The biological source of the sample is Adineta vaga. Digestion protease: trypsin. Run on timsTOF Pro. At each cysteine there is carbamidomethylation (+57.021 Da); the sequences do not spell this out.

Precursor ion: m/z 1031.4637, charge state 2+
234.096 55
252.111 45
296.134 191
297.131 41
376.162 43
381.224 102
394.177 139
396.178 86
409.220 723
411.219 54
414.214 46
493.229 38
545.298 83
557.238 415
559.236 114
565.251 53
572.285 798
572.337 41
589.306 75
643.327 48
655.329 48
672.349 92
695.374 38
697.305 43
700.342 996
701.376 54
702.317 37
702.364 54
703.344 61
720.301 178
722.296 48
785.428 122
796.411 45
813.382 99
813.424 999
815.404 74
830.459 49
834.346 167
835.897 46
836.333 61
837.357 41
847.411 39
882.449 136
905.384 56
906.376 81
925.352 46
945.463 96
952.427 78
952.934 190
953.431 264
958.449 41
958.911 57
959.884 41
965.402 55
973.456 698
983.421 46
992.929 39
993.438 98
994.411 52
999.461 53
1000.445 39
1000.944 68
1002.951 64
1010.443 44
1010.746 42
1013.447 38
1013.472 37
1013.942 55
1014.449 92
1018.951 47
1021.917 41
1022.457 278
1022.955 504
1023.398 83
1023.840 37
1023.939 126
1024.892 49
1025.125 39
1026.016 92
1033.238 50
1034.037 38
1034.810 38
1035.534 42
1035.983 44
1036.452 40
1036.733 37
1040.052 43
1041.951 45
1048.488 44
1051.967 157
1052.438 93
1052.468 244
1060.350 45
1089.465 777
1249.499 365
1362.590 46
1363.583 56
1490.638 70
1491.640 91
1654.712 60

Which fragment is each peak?
mz,ion
296.13,b3
376.16,y3-H2O
381.22,a4
394.18,y3
409.22,b4
414.21,internal HLY
557.24,y4
572.29,b5
672.35,a6
700.34,b6
720.30,y5
785.43,a7
813.42,b7
834.35,y6
905.38,y7
945.46,a8
952.43,y15(2+)
973.46,b8
1002.95,y16(2+)
1022.46,precursor-H2O(2+)
1022.96,precursor-NH3(2+)
1089.47,y9
1249.50,y10
1362.59,y11
1363.58,y11+i
1490.64,y12
1491.64,y12+i

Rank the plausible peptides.
1. GTHLYQLCPSANYYSCK | firm, 99%

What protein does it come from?
Proteasome subunit alpha type-1 (EDS130_LOCUS2478, A0A813W0Y1, Adineta ricciae), residues 141 to 157 (not unique: other genes encoding it, 10).

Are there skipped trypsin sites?
No missed sites.